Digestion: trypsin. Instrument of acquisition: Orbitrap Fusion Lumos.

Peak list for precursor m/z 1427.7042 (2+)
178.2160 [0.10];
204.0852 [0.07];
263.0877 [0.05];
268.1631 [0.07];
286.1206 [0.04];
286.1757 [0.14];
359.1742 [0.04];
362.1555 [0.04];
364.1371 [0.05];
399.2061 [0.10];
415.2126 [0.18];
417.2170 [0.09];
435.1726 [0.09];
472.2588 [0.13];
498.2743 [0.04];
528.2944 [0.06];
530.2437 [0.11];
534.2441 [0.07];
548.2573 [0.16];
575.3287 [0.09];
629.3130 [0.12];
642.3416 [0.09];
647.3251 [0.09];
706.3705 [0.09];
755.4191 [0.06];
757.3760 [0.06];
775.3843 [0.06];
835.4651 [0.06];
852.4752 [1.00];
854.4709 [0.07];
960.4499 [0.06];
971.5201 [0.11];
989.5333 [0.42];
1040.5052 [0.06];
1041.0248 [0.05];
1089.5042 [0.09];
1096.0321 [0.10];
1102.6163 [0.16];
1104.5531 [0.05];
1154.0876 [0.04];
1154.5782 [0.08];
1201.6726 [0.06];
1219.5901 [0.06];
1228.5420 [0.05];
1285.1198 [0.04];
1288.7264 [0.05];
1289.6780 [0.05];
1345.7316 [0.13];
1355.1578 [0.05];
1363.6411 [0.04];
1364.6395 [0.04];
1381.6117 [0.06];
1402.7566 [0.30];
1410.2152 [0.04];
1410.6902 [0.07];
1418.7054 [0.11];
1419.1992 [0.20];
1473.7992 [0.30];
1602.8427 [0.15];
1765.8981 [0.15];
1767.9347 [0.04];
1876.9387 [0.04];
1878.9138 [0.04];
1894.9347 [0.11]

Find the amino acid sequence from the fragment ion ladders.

With a charge of 2+, the precursor at m/z 1427.7042 amounts to 2853.394 Da as a neutral molecule.

The y ladder begins at 19.018 (water plus a proton) and is read from the C-terminus:
y? 415.2126: +396.1948 = a gap that this step does not resolve
y? 528.2944: +113.0818 = L/I
y? 642.3416: +114.0472 = N
y? 755.4191: +113.0775 = L/I
y? 852.4752: +97.0561 = P
y? 989.5333: +137.0581 = H
y? 1102.6163: +113.0830 = L/I
y? 1201.6726: +99.0563 = V
y? 1345.7316: +144.0590 = a mass that would fit G + S
y? 1402.7566: +57.0250 = G
y? 1473.7992: +71.0426 = A
y? 1602.8427: +129.0435 = E
y? 1765.8981: +163.0554 = Y
y? 1894.9347: +129.0366 = E
From the end of the y ladder to the whole peptide (MH+): 959.47 = a gap that this step does not resolve

For the b series, read from the N-terminus and start from a proton (1.007):
b? 286.1757: +285.1684 = a gap that this step does not resolve
b? 417.2170: +131.0413 = M
b? 548.2573: +131.0403 = M
b? 647.3251: +99.0678 = V
b? 775.3843: +128.0592 = Q
b? 960.4499: +185.0656 = a mass that would fit A + N, or G + Q
b? 1089.5042: +129.0543 = E
b? 1381.6117: +292.1075 = a mass that would fit E + Y

So far the sequence reads (285.1684 Da)MMVQ(185.0656 Da)EYEAG(144.0590 Da)VLHPLNL(396.1948 Da), with masses in place of the unread parts. Read L as L or I.

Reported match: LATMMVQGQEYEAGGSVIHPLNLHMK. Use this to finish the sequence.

285.1684 Da is LAT, whose residues add up to 285.169.
185.0656 Da is GQ, whose residues add up to 185.080.
144.0590 Da is GS, whose residues add up to 144.053.
396.1948 Da is HMK, whose residues add up to 396.194.
Total: 2853.398 Da calculated, 2853.394 Da from the precursor.

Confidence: 99%
Annotation:
ion	m/z
y3	415.21
y4	528.29
y5	642.34
y6	755.42
y7	852.48
y8	989.53
y9	1102.62
y10	1201.67
y11	1288.73
y12	1345.73
y13	1402.76
y14	1473.80
y15	1602.84
y16	1765.90
y17	1894.93
y19^2+	1040.51
y20^2+	1104.55
y21^2+	1154.09
y22^2+	1219.59
y23^2+	1285.12
b3	286.18
b4	417.22
b5	548.26
b6	647.33
b7	775.38
b9	960.45
b10	1089.50
b12	1381.61
y17-H2O	1876.94
y20-NH3^2+	1096.03
b3-H2O	268.16
b4-H2O	399.21
b5-H2O	530.24
b6-H2O	629.31
b7-H2O	757.38
precursor-H2O^2+	1418.71
precursor-NH3^2+	1419.20
internal MM	263.09
internal MVQ	359.17
internal MMV	362.16
internal TMM	364.14
internal ATMM	435.17
internal PLNLH	575.33
internal PLNLHM	706.37